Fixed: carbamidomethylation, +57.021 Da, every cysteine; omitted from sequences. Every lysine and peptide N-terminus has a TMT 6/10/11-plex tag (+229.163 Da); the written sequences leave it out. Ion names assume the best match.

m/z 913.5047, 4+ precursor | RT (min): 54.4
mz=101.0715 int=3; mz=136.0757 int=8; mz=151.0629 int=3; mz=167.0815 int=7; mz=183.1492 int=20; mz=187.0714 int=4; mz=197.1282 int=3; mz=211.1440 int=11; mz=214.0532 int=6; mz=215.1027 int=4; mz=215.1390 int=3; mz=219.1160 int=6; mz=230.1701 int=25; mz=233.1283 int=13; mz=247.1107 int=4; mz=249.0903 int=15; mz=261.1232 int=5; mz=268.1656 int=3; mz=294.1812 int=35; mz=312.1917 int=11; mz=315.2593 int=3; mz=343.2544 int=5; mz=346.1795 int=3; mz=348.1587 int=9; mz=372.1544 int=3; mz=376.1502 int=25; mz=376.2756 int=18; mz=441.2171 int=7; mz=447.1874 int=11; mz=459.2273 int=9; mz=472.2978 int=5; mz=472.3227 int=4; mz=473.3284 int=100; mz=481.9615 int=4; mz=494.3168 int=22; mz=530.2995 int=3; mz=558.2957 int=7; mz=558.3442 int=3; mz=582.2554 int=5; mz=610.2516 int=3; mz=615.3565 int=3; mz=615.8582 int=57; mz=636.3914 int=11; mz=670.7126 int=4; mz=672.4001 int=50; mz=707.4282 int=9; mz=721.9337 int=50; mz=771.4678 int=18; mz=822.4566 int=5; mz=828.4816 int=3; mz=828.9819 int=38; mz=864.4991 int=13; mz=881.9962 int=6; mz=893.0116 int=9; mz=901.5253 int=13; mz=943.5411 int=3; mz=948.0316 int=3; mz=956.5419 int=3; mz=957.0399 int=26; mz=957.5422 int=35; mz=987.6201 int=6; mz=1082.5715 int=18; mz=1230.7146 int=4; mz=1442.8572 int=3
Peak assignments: 376.28 = y1; 473.33 = y2; 636.39 = y3; 707.43 = y4; 822.46 = y5; 1082.57 = y7; 343.25 = b1; 987.62 = b5; 494.32 = b5++; 558.34 = b6++; 1230.71 = b7; 615.86 = b7++; 672.40 = b8++; 1442.86 = b9; 721.93 = b9++; 771.47 = b10++; 828.98 = b11++; 864.50 = b12++; 893.01 = b13++; 957.04 = b14++; 948.03 = b14-H2O++; 315.26 = a1; 183.15 = int PL-CO; 187.07 = int AD; 197.13 = int VP; 211.14 = int PL; 215.10 = int VD; 215.14 = int LT; 219.12 = int M(ox)V-CO; 233.13 = int PY-CO; 247.11 = int M(ox)V; 249.09 = int TM(ox); 261.12 = int PY; 294.18 = int PLT-H2O; 312.19 = int PLT; 346.18 = int M(ox)VV; 348.16 = int TM(ox)V; 372.15 = int DAGQ; 376.15 = int PYD; 447.19 = int PYDA; 459.23 = int PLTM(ox); 558.30 = int PLTM(ox)V; 610.25 = int PYDAY; 101.07 = Q immonium; 136.08 = Y immonium; 230.17 = cleaved tag; 957.54 = b14++ isotope
Possible peptides:
1) IKTADQDLVVDAGQPLTM(ox)VVPYDAYPK [0.99]
Chemical formula: C157[13C]12H271N34[15N]3O49S
Precursor error: +0.3 ppm
Backbone bonds with an ion: 17 of 26
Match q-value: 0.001
Source protein: Titin (Ttn, A2ASS6)
Position in protein: 14791-14817
Taxon: Mus musculus
Precursor neutral mass: 3649.990 Da
Residues whose order the peaks leave open: K2-D5, P15-V20, P21-Y22

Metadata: Sample: Mus musculus. Recorded for this sample: strain: C57BL/6 background; material: tibialis anterior muscle; health: mixed: healthy and Duchenne muscular dystrophy models; time: 80 weeks of age; multiplexed genotypes: wild type, mdx, mdx52 (3 mice each); fraction: IEF fraction 26. The proteins underwent trypsin digestion. Fragmentation was carried out by HCD, with Q Exactive as the instrument.